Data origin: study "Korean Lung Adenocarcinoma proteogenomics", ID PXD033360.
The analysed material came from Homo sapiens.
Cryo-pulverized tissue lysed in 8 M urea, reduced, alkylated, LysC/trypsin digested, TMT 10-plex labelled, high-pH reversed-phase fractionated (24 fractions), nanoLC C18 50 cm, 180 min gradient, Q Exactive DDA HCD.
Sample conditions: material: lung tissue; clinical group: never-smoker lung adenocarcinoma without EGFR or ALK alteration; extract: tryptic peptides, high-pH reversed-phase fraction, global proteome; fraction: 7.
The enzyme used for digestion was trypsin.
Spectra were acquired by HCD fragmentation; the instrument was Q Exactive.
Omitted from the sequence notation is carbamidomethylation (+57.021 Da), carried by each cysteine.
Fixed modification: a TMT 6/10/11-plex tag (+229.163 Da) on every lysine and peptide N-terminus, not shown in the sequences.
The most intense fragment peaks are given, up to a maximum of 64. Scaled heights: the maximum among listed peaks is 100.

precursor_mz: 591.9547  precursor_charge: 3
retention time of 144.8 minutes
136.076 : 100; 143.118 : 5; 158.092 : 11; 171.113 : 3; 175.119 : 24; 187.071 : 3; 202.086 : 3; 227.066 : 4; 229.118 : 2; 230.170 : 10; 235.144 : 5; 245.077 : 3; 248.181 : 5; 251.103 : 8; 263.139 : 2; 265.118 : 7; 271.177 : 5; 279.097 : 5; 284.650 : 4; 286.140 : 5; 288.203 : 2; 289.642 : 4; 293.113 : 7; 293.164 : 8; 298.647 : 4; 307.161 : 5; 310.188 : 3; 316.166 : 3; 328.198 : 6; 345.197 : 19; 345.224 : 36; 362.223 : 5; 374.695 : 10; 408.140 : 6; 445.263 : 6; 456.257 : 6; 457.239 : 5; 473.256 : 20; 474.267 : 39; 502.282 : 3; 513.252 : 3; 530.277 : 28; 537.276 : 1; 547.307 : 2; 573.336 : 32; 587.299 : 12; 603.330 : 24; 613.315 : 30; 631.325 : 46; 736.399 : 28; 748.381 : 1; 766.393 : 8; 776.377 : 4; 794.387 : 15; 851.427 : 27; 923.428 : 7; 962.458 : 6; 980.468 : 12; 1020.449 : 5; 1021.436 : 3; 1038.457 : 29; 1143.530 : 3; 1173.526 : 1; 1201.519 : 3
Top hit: DQGTYEDYVEGLR
Match confidence: 99%
Formula: C74[13C]4H117N18[15N]O28 | Calculated monoisotopic mass: 1772.8420 Da | Error: +0.2 ppm | Bonds covered: 12 of 12 | From protein: Myosin light polypeptide 6 (MYL6, P60660) | Position in protein: 82-94 | Order taken from the database: none
Labelled peaks:
136.08 → Imm-Y
631.33 → b4
474.27 → y4
345.22 → y3
573.34 → y5
613.32 → b4-H2O
1038.46 → b7
530.28 → b3
736.40 → y6
851.43 → y7
175.12 → y1
603.33 → a4
473.26 → b2
345.20 → b1
794.39 → b5
980.47 → y8
158.09 → y1-NH3
230.17 → whole tag
251.10 → int DY-CO
766.39 → a5
265.12 → int TY
293.11 → int YE
923.43 → b6
328.20 → y3-NH3
456.26 → y4-H2O
408.14 → int YED
962.46 → y8-H2O
445.26 → a2
286.14 → int VEG
143.12 → int GL-CO
235.14 → int YV-CO
279.10 → int DY
457.24 → y4-NH3
271.18 → y2-NH3
1020.45 → b7-H2O
776.38 → b5-H2O
227.07 → int ED-H2O
1143.53 → y9
171.11 → int GL
513.25 → b3-NH3
502.28 → a3
1021.44 → b7-NH3
245.08 → int ED
187.07 → int EG
1201.52 → b8
288.20 → y2
229.12 → int VE
263.14 → int YV
1173.53 → a8